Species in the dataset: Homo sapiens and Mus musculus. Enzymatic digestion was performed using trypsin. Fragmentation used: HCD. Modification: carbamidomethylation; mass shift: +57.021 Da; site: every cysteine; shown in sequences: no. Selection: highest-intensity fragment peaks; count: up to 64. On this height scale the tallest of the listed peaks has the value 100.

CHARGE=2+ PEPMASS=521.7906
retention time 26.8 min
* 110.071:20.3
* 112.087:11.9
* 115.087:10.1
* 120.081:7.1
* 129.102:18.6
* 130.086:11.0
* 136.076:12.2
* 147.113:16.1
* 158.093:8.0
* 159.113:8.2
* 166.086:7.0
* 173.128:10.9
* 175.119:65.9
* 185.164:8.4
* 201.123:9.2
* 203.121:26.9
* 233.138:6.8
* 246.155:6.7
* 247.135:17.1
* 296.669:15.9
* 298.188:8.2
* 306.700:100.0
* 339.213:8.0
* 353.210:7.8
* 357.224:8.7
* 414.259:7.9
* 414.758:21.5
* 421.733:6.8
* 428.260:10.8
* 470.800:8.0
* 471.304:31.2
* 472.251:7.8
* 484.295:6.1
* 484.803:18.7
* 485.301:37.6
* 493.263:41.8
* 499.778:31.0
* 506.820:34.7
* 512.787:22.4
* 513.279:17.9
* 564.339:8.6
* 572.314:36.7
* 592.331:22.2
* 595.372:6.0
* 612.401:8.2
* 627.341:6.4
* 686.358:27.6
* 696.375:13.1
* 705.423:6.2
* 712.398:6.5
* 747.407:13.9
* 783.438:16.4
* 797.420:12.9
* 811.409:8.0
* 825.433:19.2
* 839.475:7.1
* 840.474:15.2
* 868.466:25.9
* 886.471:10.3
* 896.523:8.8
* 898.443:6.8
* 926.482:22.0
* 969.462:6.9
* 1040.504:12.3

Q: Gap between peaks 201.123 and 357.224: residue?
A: gap=156.101; residue=arginine (R); residue mass=156.101

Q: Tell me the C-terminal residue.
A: Arginine [R].

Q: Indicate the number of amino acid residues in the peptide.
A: Length: 9 residues.

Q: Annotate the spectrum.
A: immonium R-NH3 112.09, y1-NH3 158.09, a2 173.13, y1 175.12, b2 201.12, y2 246.16, b3-H2O 339.21, b3 357.22, y7++ 421.73, y8++ 472.25, precursor-H2O++ 512.79, precursor-NH3++ 513.28, y5 572.31, y6 686.36, b6 696.38, b7 797.42, y7-NH3 825.43, b8 868.47, y8-NH3 926.48

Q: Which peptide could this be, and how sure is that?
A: VTRNPQTAR
Estimated probability: 99%

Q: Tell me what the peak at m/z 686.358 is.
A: For m/z 686.358, the assignment is y6: the last 6 residues (NPQTAR), charge 1+.

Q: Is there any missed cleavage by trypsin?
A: No cut occurred after R3, so the count is 1.